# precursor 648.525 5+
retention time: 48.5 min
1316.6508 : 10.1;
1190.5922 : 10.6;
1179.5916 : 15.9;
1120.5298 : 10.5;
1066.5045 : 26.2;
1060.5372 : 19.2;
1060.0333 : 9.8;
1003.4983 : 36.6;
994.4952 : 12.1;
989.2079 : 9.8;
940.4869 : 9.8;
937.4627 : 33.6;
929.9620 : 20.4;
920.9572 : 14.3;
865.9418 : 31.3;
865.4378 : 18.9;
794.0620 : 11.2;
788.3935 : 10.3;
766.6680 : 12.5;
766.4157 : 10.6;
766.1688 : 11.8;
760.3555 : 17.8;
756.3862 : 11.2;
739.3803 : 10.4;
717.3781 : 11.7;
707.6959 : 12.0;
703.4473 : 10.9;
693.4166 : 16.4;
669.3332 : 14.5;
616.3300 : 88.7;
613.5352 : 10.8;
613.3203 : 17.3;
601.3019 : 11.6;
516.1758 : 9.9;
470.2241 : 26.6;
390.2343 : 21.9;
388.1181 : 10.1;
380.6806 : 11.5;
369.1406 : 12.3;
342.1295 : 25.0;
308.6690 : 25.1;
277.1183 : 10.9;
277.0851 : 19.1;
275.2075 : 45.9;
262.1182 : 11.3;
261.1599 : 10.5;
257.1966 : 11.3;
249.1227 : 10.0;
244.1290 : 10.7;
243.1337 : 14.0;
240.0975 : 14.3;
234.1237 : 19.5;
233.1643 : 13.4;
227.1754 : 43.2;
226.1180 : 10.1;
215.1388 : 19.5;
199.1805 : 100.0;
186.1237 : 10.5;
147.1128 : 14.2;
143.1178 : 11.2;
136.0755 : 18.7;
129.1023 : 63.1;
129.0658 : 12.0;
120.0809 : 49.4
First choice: LLEQEM[+15.9949]VNFLFEGKEVHIEGYTPEDKK
How sure: confident
Modifications: oxidation on M6
Elemental formula: C146H224N34O47S
Calculated monoisotopic mass: 3237.5904 Da
Organism: Escherichia coli
Observed mass: 3237.589 Da
Peak annotations: imm. F = 120.0809, y1-H2O = 129.1023, imm. Y = 136.0755, y1 = 147.1128, int GK = 186.1237, a2 = 199.1805, int LE-CO = 215.1388, b2 = 227.1754, int FL-CO = 233.1643, int NF-CO = 234.1237, int LE = 243.1337, int DK = 244.1290, int FE-CO = 249.1227, y2-H2O = 257.1966, int FL = 261.1599, int NF = 262.1182, y2 = 275.2075, int EM[+15.9949] = 277.0851, int FE = 277.1183, y5(2+) = 308.6690, int PED = 342.1295, y3 = 390.2343, int PEDK = 470.2241, b5 = 613.3203, y5 = 616.3300, y17(3+) = 669.3332, y6 = 717.3781, b6 = 760.3555, y20(3+) = 794.0620, y15(2+) = 865.4378, y15(2+) iso1 = 865.9418, y16-H2O(2+) = 920.9572, y16(2+) = 929.9620, y8 = 937.4627, y17-H2O(2+) = 994.4952, y17(2+) = 1003.4983, y18(2+) = 1060.0333, y18(2+) iso1 = 1060.5372, y9 = 1066.5045, b9 = 1120.5298, y10 = 1179.5916, y20(2+) = 1190.5922, y11 = 1316.6508

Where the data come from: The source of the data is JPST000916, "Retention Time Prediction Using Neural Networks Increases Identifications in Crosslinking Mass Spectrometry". The specimen is from Escherichia coli. The sample: material: Fanconi anaemia monoubiquitin ligase complex; extract: SCX fractionation; fraction: SCX 25 to 28. Protease used: trypsin. The instrument used was Q Exactive.